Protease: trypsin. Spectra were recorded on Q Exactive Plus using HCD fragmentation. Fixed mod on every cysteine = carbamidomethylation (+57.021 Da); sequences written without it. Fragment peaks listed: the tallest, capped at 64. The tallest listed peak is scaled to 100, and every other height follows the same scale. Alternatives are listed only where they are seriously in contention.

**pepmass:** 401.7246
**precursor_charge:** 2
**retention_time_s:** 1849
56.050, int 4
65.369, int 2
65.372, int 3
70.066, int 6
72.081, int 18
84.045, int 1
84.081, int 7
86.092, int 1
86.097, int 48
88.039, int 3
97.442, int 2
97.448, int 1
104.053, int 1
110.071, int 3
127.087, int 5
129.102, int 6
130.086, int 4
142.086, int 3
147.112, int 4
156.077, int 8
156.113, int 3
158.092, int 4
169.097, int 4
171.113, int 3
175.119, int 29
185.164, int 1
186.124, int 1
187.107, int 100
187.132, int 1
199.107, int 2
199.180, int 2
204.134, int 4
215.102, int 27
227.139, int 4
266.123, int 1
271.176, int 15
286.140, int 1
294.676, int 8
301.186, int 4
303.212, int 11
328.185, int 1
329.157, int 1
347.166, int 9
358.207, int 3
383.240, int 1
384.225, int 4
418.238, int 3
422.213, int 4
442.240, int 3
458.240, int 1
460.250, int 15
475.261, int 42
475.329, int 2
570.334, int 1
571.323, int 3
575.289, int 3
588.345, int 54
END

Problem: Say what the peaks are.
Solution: 147.112 -> y1 | 303.212 -> y2 | 418.238 -> y3 | 475.261 -> y4 | 588.345 -> y5 | 294.676 -> y5 2+ | 215.102 -> b2 | 328.185 -> b3 | 129.102 -> y1-H2O | 130.086 -> y1-NH3 | 570.334 -> y5-H2O | 571.323 -> y5-NH3 | 88.039 -> a1 | 187.107 -> a2 | 171.113 -> internal-LG | 286.140 -> internal-LGD | 329.157 -> internal-GDR | 442.240 -> internal-LGDR | 72.081 -> imm. V | 84.081 -> imm. K-NH3 | 86.097 -> imm. L/I

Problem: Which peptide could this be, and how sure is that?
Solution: DVLGDRK
Match probability: 99%

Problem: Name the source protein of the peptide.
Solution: Unconventional myosin-Va (Myo5a, Q99104), residues 718 to 724.